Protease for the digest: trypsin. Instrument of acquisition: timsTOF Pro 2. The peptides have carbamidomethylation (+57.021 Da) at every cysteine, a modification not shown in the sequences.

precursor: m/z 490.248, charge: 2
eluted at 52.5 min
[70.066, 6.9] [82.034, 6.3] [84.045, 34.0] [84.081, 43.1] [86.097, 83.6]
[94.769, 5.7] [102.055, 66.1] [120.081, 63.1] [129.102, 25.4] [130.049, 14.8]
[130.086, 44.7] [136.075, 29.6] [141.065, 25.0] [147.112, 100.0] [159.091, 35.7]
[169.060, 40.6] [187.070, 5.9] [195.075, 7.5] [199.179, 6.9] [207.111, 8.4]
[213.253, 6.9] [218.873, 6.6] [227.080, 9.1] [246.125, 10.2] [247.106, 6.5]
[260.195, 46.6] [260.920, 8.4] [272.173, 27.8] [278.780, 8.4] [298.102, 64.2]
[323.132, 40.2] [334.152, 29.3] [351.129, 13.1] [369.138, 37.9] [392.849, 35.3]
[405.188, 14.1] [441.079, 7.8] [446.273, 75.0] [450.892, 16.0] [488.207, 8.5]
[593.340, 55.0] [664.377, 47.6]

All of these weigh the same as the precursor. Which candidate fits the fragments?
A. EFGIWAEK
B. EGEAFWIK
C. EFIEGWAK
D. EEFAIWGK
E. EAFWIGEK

B

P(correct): 0.99
Annotation: y1 147.112; L/I immonium 86.097; y3 446.273; a1 102.055; b3-H2O 298.102; F immonium 120.081; y4 593.340; y5 664.377; y2 260.195; y1-NH3 130.086; K-NH3 immonium 84.081; b2-H2O 169.060; b4-H2O 369.138; W immonium 159.091; E-H2O immonium 84.045; internal FW 334.152; y1-H2O 129.102; internal AFW 405.188; b2 187.070